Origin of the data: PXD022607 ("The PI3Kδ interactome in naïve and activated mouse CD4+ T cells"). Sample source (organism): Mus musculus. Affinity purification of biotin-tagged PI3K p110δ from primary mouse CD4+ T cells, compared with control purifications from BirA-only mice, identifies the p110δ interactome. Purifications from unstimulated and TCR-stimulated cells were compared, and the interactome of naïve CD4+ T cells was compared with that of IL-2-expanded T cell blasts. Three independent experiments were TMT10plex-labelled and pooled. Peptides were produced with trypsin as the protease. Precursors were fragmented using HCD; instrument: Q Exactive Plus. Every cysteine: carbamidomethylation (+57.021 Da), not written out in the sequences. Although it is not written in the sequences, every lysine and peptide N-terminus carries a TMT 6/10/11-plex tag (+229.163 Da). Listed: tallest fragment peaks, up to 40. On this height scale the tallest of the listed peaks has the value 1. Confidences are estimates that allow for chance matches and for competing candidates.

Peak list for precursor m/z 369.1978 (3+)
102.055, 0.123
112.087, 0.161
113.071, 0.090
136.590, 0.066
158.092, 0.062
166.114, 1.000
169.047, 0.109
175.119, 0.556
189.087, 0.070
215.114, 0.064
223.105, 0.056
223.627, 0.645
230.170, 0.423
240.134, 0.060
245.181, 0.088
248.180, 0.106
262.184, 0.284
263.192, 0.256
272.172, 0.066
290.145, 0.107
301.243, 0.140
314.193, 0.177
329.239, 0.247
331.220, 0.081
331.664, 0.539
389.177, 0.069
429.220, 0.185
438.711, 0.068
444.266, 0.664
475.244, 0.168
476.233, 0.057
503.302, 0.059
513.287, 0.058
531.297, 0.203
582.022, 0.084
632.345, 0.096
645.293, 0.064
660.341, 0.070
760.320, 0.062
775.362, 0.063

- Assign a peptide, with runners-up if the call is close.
  1. VDSEDRR (0.99)

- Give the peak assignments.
  - imm E, 102.055
- imm R-NH3, 112.087
- y1-NH3+, 158.092
- y2++, 166.114
- y1+, 175.119
- y3-NH3++, 215.114
- y3++, 223.627
- cleaved tag, 230.170
- a1+, 301.243
- y2-NH3+, 314.193
- b1+, 329.239
- y2+, 331.220
- y5++, 331.664
- y6++, 389.177
- y3-NH3+, 429.220
- b2+, 444.266
- a3+, 503.302
- b3-H2O+, 513.287
- b3+, 531.297
- a4+, 632.345
- y5-NH3+, 645.293
- b4+, 660.341
- y6-NH3+, 760.320
- b5+, 775.362

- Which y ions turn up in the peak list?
  y1, y2, y3, y5 and y6.

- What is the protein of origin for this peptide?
  Ubiquitin carboxyl-terminal hydrolase 39 (Usp39, Q3TIX9), residues 94 to 100.